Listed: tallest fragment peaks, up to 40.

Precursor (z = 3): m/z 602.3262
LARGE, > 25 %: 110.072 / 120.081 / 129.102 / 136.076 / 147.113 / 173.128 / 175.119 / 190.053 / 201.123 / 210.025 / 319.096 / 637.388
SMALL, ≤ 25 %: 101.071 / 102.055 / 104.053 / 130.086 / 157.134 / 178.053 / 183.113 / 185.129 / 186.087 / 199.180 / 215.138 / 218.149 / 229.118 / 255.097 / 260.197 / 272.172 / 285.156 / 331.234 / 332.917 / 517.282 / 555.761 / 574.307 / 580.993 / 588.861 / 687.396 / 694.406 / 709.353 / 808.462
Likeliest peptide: [Acetyl]-M[Oxidation]EVNPPKQEHLLALK
Match confidence: 99%
Mods: acetylation on the N-terminus and oxidation on M1
Theoretical neutral mass: 1803.9553 Da
Mass error: +0.8 ppm
Share of listed intensity explained: 49%
Organism: Homo sapiens
Order not fixed by the main ion series: P6-L12
Assigned peaks: 101.071: imm(Q), 102.055: imm(E), 104.053: imm(M), 110.072: imm(H), 129.102: y1-18, 130.086: y1-17, 147.113: y1, 190.053: b1, 255.097: b2-64, 260.197: y2, 319.096: b2, 331.234: y3, 580.993: prec-64^3+, 588.861: y10^2+, 637.388: y11^2+, 694.406: y12^2+, 808.462: y14^2+

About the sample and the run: Material from Homo sapiens was analysed. Experimental condition: strain: primary erythroid progenitor (CFU-E) cells; material: whole cell lysate; clinical group: healthy donor; treatment: unstimulated, growth factor deprived; method: label-free LC-MS/MS, Q Exactive. Protease for the digest: trypsin. Fragment ions were generated by HCD.